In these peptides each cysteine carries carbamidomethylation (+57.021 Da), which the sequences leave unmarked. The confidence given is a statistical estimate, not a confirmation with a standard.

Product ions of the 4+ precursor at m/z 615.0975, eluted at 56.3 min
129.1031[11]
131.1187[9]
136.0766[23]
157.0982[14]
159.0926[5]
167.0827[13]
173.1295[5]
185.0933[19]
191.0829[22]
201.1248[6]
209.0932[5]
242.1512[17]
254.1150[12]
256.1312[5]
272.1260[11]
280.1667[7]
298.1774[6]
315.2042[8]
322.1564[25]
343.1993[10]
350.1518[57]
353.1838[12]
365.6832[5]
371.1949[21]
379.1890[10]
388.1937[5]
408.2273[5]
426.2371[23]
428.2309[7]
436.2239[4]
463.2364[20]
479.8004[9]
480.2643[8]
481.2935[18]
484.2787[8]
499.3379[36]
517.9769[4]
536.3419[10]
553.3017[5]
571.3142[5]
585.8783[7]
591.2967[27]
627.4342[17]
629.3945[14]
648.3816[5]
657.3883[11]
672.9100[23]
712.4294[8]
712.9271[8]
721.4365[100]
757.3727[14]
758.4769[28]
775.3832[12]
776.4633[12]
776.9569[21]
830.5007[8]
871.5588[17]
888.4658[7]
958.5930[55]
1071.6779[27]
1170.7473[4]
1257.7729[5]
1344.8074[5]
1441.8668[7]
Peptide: YWLQPSLQPSSVISIMKPVRK, probability 99%
Calculated monoisotopic mass: 2456.3614 Da
Matched intensity: 85%
Measured neutral mass: 2456.361 Da
Residues whose order the peaks leave open: Y1-W2, P5-S6, P18-K21
Peak labels:
129.1031  y1-18
136.0766  Imm-Y
157.0982  internal PS-28
159.0926  Imm-W
167.0827  internal PS-18
173.1295  internal SL-28
185.0933  internal PS
201.1248  internal SL
242.1512  internal LQ
254.1150  internal PSS-18
272.1260  internal PSS
280.1667  internal PSL-18
298.1774  internal PSL
322.1564  a2
350.1518  b2
371.1949  internal PSSV
426.2371  internal LQPS
428.2309  internal WLQ
463.2364  b3
479.8004  y8^2+
481.2935  y13^3+
484.2787  internal PSSVI
499.3379  y4
536.3419  y9^2+
571.3142  internal PSSVIS
585.8783  y10^2+
591.2967  b4
627.4342  y5
629.3945  y11^2+
672.9100  y12^2+
712.4294  y13-18^2+
712.9271  y13-17^2+
721.4365  y13^2+
757.3727  b6-18
758.4769  y6
775.3832  b6
776.4633  y14-18^2+
776.9569  y14-17^2+
871.5588  y7
888.4658  b7
958.5930  y8
1071.6779  y9
1170.7473  y10
1257.7729  y11
1344.8074  y12
1441.8668  y13

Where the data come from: The digest was prepared with trypsin. Instrument used: Orbitrap Exploris 480. Fragmentation used: HCD.